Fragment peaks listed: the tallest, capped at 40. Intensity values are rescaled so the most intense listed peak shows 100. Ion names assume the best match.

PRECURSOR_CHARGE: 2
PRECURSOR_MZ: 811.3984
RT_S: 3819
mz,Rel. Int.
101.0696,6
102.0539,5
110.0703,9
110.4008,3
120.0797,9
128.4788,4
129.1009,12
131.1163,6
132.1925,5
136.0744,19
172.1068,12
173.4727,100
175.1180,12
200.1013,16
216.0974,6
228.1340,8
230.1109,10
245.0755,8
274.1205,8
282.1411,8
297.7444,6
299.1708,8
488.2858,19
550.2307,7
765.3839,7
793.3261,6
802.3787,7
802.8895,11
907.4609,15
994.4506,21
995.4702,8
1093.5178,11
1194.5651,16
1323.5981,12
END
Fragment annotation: {"488.2858": "y4", "765.3839": "y6", "994.4506": "y8", "1093.5178": "y9", "1194.5651": "y10", "1323.5981": "y11", "200.1013": "b2", "299.1708": "b3", "129.1009": "y1-H2O", "282.1411": "b3-NH3", "101.0696": "a1", "172.1068": "a2", "802.3787": "p-H2O²⁺", "102.0539": "imm E", "136.0744": "imm Y"}
Putative peptide: QAVETVNDYNPLMK
Conf.: 99%
Modifications: none
Precursor mass error: +0.3 ppm
Explained intensity: 42%
Backbone bonds with an ion: 7 of 13
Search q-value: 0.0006
Species: Labeo rohita
Observed mass: 1620.782 Da

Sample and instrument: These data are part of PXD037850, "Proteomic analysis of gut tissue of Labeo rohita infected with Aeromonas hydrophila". Organism: Labeo rohita. Experimental condition: material: intestine tissue; treatment: vehicle (PBS injection); time: 48 hours post infection. Protease: trypsin. The instrument was Orbitrap Fusion, and the fragmentation method was HCD.